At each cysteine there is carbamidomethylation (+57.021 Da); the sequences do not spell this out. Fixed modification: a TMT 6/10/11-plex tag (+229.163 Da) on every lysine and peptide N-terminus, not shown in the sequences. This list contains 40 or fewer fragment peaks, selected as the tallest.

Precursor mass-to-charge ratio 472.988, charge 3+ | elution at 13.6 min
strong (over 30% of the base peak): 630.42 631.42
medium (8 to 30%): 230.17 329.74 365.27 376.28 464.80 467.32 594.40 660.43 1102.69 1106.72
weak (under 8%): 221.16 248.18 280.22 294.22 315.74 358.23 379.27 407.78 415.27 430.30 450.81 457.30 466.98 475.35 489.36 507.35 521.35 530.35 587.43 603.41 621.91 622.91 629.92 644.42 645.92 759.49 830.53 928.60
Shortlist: {"KAVGNIK": 0.99}
PTMs: only the fixed ones
Elemental formula: C56[13C]12H120N13[15N]3O15
Monoisotopic mass: 1415.9433 Da
Matched intensity: 31%
Bonds covered: 6 of 6
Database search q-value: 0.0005
Neutral mass: 1415.942 Da
Residues the ladder does not order: none
Peak labels:
* 230.17 = cleaved tag
* 294.22 = b1^2
* 329.74 = b2^2
* 376.28 = y1
* 379.27 = b3^2
* 407.78 = b4^2
* 464.80 = b5^2
* 466.98 = precursor-18^3
* 467.32 = precursor-17^3
* 489.36 = y2
* 521.35 = b6^2
* 587.43 = b1
* 603.41 = y3
* 660.43 = y4
* 759.49 = y5
* 830.53 = y6
* 928.60 = b5

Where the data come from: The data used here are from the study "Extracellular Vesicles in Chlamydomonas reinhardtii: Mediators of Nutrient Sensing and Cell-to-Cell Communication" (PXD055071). Taxonomy: Chlamydomonas reinhardtii. Experimental condition: material: extracellular vesicles from culture medium. The protease here was trypsin. Instrument = Orbitrap Fusion; fragmentation = HCD.